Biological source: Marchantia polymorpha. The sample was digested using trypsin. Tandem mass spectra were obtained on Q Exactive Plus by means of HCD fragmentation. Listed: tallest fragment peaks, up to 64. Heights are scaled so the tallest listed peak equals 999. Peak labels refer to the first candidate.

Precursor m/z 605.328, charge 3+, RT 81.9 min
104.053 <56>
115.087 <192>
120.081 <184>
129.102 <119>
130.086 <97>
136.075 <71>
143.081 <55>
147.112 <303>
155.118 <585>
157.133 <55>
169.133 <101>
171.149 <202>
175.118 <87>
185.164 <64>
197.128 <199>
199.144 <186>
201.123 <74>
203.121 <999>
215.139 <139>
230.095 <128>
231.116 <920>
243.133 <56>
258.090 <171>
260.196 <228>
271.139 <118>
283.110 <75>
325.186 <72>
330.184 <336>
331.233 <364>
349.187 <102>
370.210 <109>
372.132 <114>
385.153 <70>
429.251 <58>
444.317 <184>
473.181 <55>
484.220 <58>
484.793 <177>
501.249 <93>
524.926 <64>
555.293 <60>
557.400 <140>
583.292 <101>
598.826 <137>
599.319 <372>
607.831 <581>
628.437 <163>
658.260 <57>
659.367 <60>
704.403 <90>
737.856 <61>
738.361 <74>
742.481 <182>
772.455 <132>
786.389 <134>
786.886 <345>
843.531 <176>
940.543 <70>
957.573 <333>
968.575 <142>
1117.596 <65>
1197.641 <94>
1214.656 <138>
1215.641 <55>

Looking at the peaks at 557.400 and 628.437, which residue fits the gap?
For a gap of 71.037, the match is alanine (A), with residue mass 71.037.

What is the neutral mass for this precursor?
In daltons, 1812.962, from (m/z − 1.00728) × 3.

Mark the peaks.
147.112 (y1); 260.196 (y2); 331.233 (y3); 444.317 (y4); 557.400 (y5); 628.437 (y6); 742.481 (y7); 843.531 (y8); 957.573 (y9); 1117.596 (y10); 1214.656 (y11); 607.831 (y11²⁺); 231.116 (b2); 330.184 (b3); 429.251 (b4); 129.102 (y1-H2O); 130.086 (y1-NH3); 940.543 (y9-NH3); 598.826 (y11-H2O²⁺); 583.292 (b6-NH3); 203.121 (a2); 599.319 (precursor-H2O³⁺); 171.149 (int VV-CO); 199.144 (int VV); 230.095 (int PC[Carbamidomethyl]-CO); 258.090 (int PC[Carbamidomethyl]); 271.139 (int VGN); 370.210 (int VVGN); 372.132 (int NPC[Carbamidomethyl]); 473.181 (int PC[Carbamidomethyl]NT); 658.260 (int PC[Carbamidomethyl]NTNA); 104.053 (imm. M)

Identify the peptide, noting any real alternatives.
1. VMVVGNPC[Carbamidomethyl]NTNALIALK	high, 99%

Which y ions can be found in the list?
y1, y2, y3, y4, y5, y6, y7, y8, y9, y10 and y11.

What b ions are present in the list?
b2, b3 and b4.